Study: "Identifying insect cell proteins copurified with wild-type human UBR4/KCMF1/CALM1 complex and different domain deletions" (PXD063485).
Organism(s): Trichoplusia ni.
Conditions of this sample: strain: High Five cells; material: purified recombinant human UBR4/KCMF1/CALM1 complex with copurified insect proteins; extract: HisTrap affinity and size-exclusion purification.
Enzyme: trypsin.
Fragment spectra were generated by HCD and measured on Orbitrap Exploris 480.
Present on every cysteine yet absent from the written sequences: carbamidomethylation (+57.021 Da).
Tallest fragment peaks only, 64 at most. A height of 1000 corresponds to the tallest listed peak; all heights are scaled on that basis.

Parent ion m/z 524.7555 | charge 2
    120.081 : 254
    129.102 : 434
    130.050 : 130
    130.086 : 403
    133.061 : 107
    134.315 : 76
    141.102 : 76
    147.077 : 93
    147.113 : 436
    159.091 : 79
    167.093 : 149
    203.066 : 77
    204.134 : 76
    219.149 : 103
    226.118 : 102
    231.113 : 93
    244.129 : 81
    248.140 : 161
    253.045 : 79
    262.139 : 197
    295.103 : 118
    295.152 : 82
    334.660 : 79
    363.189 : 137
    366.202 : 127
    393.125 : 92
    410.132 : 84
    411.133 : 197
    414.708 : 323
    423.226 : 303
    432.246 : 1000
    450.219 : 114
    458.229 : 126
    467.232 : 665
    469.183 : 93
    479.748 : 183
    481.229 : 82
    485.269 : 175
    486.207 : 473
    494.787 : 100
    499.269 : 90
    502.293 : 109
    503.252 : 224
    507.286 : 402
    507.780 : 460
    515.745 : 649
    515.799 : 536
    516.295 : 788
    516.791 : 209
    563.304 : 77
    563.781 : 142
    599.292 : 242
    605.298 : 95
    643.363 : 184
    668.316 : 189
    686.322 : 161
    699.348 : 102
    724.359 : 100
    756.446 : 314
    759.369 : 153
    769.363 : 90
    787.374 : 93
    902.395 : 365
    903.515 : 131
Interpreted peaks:
ion	m/z
y1 +K	147.11
y2 +D	262.14
y3 +T	363.19
y4 +S	450.22
y5 +I	563.30
b4	486.21
b5 +I	599.29
b6 +S	686.32
b7 +T	787.37
b8 +D	902.40
y1-18	129.10
y1-17	130.09
y2-18	244.13
b4-17	469.18
b6-18	668.32
b6-18^2	334.66
b7-18	769.36
a7	759.37
precursor-18^2	515.75
Peptide call: [+43.0058]-NRGDISTDK
Probability correct: 75%
Other contenders: none of these, probability 25%
Precursor neutral mass: 1047.496 Da